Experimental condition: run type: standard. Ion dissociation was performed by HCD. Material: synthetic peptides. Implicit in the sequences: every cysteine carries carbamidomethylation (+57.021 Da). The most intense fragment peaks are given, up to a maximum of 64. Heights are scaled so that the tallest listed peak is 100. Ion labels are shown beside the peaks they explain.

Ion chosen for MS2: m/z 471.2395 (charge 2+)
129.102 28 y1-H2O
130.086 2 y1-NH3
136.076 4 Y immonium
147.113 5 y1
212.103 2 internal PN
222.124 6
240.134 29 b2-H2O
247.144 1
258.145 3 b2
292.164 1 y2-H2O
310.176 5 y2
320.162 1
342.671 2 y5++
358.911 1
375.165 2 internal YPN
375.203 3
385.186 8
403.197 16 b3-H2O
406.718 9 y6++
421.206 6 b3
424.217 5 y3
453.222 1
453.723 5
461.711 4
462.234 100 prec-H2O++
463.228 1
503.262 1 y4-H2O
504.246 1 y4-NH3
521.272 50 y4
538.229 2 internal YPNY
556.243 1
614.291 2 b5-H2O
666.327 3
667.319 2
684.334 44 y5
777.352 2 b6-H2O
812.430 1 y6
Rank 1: EKYPNYK
P(correct): 0.99
Bonds covered: 6 of 6 | Neutral mass: 940.464 Da | Order taken from the database: none